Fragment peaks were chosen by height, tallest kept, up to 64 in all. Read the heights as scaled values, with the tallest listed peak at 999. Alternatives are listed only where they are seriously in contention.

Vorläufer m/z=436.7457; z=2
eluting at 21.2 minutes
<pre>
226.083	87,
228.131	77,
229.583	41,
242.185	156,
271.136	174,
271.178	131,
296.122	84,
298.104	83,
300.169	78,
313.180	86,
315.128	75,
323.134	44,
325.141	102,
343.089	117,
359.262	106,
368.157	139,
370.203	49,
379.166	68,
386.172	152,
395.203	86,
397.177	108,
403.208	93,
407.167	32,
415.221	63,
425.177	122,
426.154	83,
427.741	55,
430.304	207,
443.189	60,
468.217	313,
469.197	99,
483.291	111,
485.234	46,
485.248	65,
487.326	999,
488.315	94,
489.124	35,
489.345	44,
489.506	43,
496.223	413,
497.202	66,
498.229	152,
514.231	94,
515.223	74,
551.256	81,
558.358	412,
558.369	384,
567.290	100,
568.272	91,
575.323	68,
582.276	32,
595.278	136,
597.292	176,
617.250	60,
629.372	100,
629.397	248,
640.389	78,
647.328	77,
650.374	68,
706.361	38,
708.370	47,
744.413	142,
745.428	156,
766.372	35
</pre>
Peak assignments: 226.083 -> b2-H2O; 298.104 -> b3-NH3; 315.128 -> b3; 368.157 -> b4-H2O; 386.172 -> b4; 427.741 -> p-H2O²⁺; 487.326 -> y3; 558.358 -> y4; 629.397 -> y5
Best match: DQAARRR
Probability correct: 65%
Other candidates: none of these 35%
Observed mass: 871.477 Da

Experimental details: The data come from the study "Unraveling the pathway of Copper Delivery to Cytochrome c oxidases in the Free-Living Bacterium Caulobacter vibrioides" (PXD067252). The sample analysed here came from Caulobacter vibrioides NA1000. Peptides were produced with trypsin as the protease. MS/MS acquired on timsTOF Pro.